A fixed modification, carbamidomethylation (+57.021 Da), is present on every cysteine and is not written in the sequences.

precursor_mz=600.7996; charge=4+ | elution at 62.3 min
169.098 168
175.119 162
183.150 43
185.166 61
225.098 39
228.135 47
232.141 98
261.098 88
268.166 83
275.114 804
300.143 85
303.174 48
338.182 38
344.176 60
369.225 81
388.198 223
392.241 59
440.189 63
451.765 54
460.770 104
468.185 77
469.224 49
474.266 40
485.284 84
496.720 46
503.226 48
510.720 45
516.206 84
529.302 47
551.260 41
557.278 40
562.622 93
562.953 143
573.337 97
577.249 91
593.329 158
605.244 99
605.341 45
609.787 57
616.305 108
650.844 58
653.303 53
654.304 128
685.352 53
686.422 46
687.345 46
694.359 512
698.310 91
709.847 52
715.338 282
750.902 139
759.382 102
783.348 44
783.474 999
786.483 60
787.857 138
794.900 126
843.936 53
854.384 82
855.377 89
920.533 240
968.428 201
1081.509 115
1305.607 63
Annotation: 175.119: y1 +R; 469.224: y3 +YM; 654.304: y5 +NA; 783.348: y6 +E; 854.384: y7 +A; 968.428: y8 +N; 1081.509: y9 +L; 609.787: y10^2 +H; 1305.607: y11 +S; 653.303: y11^2; 709.847: y12^2 +L; 759.382: y13^2 +V; 794.900: y14^2 +A; 562.622: y15^3 +P; 516.206: b4; 715.338: b6 +KA; 698.310: b6-NH3; 687.345: a6; 268.166: int(PAV); 338.182: int(LSH); 485.284: int(ERKA); 605.341: int(PAVLSH); 562.953: y15^3+i
Possible peptides: {"DDERKAPAVLSHLNAENAYMR": "almost certain"}
PTMs: none | Chemical formula: C101H162N32O34S | Calculated mass: 2399.1652 Da | Mass error: +1.7 ppm | Explained intensity: 29% | Species: Chlamydomonas reinhardtii | Measured neutral mass: 2399.169 Da

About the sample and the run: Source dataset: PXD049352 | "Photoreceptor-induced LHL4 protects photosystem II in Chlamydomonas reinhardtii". Species: Chlamydomonas reinhardtii. The study examines how the LHC-like protein LHL4, induced by UV-B and blue light photoreceptor signalling in Chlamydomonas reinhardtii, protects photosystem II under light stress. Crosslinking mass spectrometry was applied to LHL4-containing blue native gel bands from thylakoids to map its interaction with monomeric photosystem II core complexes. Proteolysis was carried out with trypsin. Data acquired on Orbitrap Exploris 480.